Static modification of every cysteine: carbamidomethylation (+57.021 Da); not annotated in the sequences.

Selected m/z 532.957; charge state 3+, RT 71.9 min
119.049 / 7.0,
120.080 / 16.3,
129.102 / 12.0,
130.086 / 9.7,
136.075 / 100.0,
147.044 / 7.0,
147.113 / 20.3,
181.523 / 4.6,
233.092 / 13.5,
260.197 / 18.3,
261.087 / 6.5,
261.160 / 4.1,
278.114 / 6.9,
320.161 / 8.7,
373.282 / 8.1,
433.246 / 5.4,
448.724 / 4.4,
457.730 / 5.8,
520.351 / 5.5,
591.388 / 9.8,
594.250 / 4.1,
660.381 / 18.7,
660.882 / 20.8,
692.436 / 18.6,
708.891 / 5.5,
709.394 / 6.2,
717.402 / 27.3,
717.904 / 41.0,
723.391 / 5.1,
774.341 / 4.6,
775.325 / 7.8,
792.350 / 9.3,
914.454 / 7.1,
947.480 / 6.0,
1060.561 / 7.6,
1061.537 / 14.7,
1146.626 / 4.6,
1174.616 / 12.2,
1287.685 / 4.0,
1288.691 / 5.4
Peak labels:
* 147.113 = y1 +K
* 260.197 = y2 +I
* 373.282 = y3 +L
* 520.351 = y4 +F
* 591.388 = y5 +A
* 692.436 = y6 +T
* 660.381 = y11^2
* 717.402 = y12^2 +N
* 278.114 = b2 +YN
* 594.250 = b4 +CR
* 792.350 = b6 +PT
* 129.102 = y1-18
* 130.086 = y1-17
* 708.891 = y12-17^2
* 261.087 = b2-17
* 774.341 = b6-18
* 775.325 = b6-17
* 261.160 = int(FL)
* 320.161 = int(TAF)
* 433.246 = int(ITAF)
* 120.080 = immonium F
* 136.075 = immonium Y
* 660.882 = y11^2+i
* 709.394 = y12-17^2+i
* 717.904 = y12^2+i
Top hit: YNCRPTITAFLIK [firm]
PTMs: only the fixed ones; Formula: C73H117N19O19S; Intensity explained: 78%; Backbone bonds with an ion: 10 of 12; From protein: Dihydrolipoamide acetyltransferase component of pyruvate dehydrogenase complex (TGME49_319920, A0A125YJJ9); Species: Toxoplasma gondii; Precursor neutral mass: 1595.849 Da

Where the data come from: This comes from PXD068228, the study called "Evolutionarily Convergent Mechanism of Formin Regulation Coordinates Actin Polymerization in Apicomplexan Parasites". The sample was taken from Toxoplasma gondii ME49. Sample conditions: strain: ME49; extract: in-gel tryptic digest. For digestion, trypsin was used. The experiment used Orbitrap Eclipse as its mass spectrometer.